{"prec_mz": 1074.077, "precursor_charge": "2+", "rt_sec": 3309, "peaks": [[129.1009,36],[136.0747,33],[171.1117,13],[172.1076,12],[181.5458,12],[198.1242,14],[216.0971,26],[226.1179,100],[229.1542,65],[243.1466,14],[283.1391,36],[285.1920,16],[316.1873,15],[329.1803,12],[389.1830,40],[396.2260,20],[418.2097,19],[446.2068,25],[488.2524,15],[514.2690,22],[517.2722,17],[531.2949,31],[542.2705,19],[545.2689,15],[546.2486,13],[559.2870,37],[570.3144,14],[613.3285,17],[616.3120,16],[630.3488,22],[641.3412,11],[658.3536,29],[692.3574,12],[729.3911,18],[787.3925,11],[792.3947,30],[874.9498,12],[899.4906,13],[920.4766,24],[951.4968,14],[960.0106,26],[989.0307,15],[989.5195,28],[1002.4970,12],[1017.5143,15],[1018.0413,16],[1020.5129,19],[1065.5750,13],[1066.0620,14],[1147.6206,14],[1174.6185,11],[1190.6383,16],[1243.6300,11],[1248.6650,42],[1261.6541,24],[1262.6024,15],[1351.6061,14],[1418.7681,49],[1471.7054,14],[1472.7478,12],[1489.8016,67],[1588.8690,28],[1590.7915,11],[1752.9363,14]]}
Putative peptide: LGPQYVAGITNLKKC[Carbamidomethyl]STSPL
Certainty: almost certain, 99%
PTMs: carbamidomethylation on C15 | Calculated mass: 2146.1456 Da | Intensity explained: 62% | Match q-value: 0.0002 | Observed mass: 2146.139 Da
Explained peaks: 136.0747 -> Y immonium, 171.1117 -> b2, 198.1242 -> internal PQ-CO, 216.0971 -> internal TN, 226.1179 -> internal PQ, 229.1542 -> y2, 283.1391 -> internal GPQ, 316.1873 -> y3, 329.1803 -> internal ITN, 389.1830 -> internal PQY, 396.2260 -> b4, 488.2524 -> internal PQYV, 531.2949 -> a5, 542.2705 -> b5-NH3, 559.2870 -> b5, 616.3120 -> y11-NH3^2+, 641.3412 -> b6-NH3, 658.3536 -> b6, 729.3911 -> b7, 792.3947 -> y7, 899.4906 -> b9, 920.4766 -> y8, 951.4968 -> b18-NH3^2+, 960.0106 -> b18^2+, 989.0307 -> y18^2+, 1065.5750 -> parent-NH3^2+, 1147.6206 -> y10, 1248.6650 -> y11, 1418.7681 -> y13, 1489.8016 -> y14, 1588.8690 -> y15

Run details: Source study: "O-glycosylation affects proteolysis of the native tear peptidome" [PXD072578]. The sample was prepared from Homo sapiens. Note that the peptides were measured with no protease digestion. Instrument: Orbitrap Eclipse; fragmentation: HCD.